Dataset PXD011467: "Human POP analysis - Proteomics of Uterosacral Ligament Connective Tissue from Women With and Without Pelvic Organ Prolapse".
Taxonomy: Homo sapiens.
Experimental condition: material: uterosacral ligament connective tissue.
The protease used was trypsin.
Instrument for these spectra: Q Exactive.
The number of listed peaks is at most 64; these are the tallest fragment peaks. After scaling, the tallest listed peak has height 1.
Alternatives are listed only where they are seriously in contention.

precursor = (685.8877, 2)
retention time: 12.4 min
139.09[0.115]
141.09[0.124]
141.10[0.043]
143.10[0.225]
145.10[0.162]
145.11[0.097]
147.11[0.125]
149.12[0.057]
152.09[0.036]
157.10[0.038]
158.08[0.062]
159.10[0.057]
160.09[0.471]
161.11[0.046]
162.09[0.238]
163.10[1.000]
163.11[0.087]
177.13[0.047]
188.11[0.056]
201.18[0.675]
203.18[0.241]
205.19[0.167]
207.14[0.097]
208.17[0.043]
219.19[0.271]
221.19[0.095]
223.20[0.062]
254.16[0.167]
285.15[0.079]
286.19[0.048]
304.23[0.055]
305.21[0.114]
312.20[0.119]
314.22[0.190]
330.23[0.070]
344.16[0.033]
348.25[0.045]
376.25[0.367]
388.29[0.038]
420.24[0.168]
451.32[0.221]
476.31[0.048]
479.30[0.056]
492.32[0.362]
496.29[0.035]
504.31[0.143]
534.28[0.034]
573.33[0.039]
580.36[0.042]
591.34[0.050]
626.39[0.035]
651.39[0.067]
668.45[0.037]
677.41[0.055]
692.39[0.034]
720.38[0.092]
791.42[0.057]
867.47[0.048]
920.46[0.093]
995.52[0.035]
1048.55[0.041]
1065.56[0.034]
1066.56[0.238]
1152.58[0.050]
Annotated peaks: 305.21 cleaved tag | 348.25 a1+ | 376.25 b1+ | 451.32 y1+ | 476.31 a2+ | 504.31 b2+ | 573.33 b3-H2O+ | 580.36 y2+ | 591.34 b3+ | 651.39 y3+ | 692.39 a4+ | 720.38 b4+ | 791.42 b5+ | 867.47 y5+ | 920.46 b6+ | 995.52 y6+
Best hit: [+304.2054]-AQSEAEK[+304.2054]
Probability correct: 99%
Formula: C44[13C]14H99N15[15N]2O20 | Monoisotopic mass: 1369.7663 Da | Error: -4.0 ppm | Order not shown by the fragments: none